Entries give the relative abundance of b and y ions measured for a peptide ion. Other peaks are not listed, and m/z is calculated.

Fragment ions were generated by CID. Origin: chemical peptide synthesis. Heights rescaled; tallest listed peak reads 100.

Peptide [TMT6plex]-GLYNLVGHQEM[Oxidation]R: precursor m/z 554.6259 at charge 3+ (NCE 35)
322.154; 21.74 "y2",
358.661; 26.10 "y5++",
387.172; 34.79 "y6++",
400.276; 13.05 "b2",
436.706; 13.05 "y7++",
451.197; 8.70 "y3",
542.311; 34.79 "b8++",
563.339; 13.05 "b3",
579.255; 26.10 "y4",
606.340; 21.74 "b9++",
670.862; 100.00 "b10++",
677.382; 86.96 "b4",
688.343; 4.35 "y11++",
716.314; 17.40 "y5",
744.379; 13.05 "b11++",
773.336; 73.93 "y6",
790.466; 60.89 "b5",
872.404; 13.05 "y7",
889.534; 21.74 "b6",
946.556; 17.40 "b7"

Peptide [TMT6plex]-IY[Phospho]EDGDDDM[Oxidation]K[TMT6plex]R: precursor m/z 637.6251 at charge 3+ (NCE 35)
340.210; 18.19 "y3++",
397.723; 27.28 "y4++",
455.237; 31.83 "y5++",
532.377; 13.64 "y2",
541.261; 100.00 "y7++",
586.284; 4.55 "b2",
598.774; 13.64 "y8++",
715.327; 9.09 "b3",
830.353; 68.20 "b4",
868.878; 9.09 "b10++",
1002.402; 27.28 "b6",
1117.429; 18.19 "b7",
1232.456; 9.09 "b8"

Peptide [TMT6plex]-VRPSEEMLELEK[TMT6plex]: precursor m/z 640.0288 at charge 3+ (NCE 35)
243.174; 5.00 "b2++",
309.705; 2.00 "y3++",
329.239; 3.00 "b1",
335.216; 1.00 "b4++",
376.276; 47.00 "y1",
399.737; 14.00 "b5++",
464.258; 41.99 "b6++",
485.340; 3.00 "b2",
496.288; 1.00 "y6++",
505.318; 62.99 "y2",
529.779; 37.01 "b7++",
582.393; 3.00 "b3",
586.321; 58.98 "b8++",
618.402; 77.00 "y3",
625.331; 11.00 "y8++",
650.842; 100.00 "b9++",
668.847; 1.00 "y9++",
669.424; 2.00 "b4",
707.384; 40.99 "b10++",
717.373; 3.00 "y10++",
747.445; 36.01 "y4",
771.905; 43.99 "b11++",
795.424; 3.00 "y11++",
798.467; 3.00 "b5",
860.529; 13.00 "y5",
927.510; 6.00 "b6",
991.570; 7.00 "y6",
1058.550; 13.00 "b7",
1120.612; 4.00 "y7",
1171.634; 6.00 "b8",
1300.677; 8.00 "b9",
1413.761; 1.00 "b10"

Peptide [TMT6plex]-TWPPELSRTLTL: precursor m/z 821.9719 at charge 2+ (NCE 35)
331.218; 20.00 "b1",
466.774; 2.00 "y8++",
515.301; 2.00 "y9++",
517.297; 36.01 "b2",
563.827; 7.00 "y10++",
598.835; 13.00 "b8++",
603.382; 2.00 "y5",
614.350; 3.00 "b3",
649.359; 8.00 "b9++",
656.867; 11.00 "y11++",
690.414; 13.00 "y6",
705.901; 18.01 "b10++",
711.403; 3.00 "b4",
756.425; 28.00 "b11++",
803.499; 36.01 "y7",
840.445; 9.00 "b5",
932.541; 2.00 "y8",
953.529; 5.00 "b6",
1029.594; 12.00 "y9",
1040.561; 2.00 "b7",
1126.647; 100.00 "y10",
1312.726; 28.00 "y11",
1410.794; 1.00 "b10"

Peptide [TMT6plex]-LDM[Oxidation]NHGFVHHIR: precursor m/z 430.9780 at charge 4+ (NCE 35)
175.119; 22.22 "y1",
213.135; 74.07 "y3++",
281.664; 18.52 "y4++",
288.203; 62.94 "y2",
289.165; 14.82 "y7+++",
331.198; 7.41 "y5++",
334.851; 22.22 "y8+++",
343.254; 7.41 "b1",
372.865; 7.41 "y9+++",
404.732; 22.22 "y6++",
421.877; 55.57 "y10+++",
425.262; 74.07 "y3",
457.224; 14.82 "b6++",
458.281; 100.00 "b2",
460.219; 7.41 "y11+++",
478.570; 18.52 "b10+++",
501.773; 25.93 "y8++",
530.758; 37.04 "b7++",
558.794; 11.11 "y9++",
562.321; 11.11 "y4",
580.292; 74.07 "b8++",
605.317; 7.41 "b3",
648.821; 44.43 "b9++",
717.351; 3.70 "b10++",
719.360; 7.41 "b4"

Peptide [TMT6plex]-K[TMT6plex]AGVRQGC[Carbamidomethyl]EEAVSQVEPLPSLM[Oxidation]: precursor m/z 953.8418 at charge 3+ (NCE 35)
463.222; 18.01 "y4",
673.359; 9.00 "y6",
722.908; 1.00 "b9++",
787.430; 2.00 "b10++",
802.401; 3.00 "y7",
814.555; 1.00 "b4",
822.948; 4.00 "b11++",
872.482; 14.00 "b12++",
915.998; 3.00 "b13++",
970.656; 1.00 "b5",
980.028; 8.00 "b14++",
1029.529; 23.00 "y9",
1094.083; 60.01 "b16++",
1116.561; 2.00 "y10",
1142.610; 4.00 "b17++",
1199.152; 100.00 "b18++",
1291.194; 4.00 "b20++",
1347.736; 5.00 "b21++"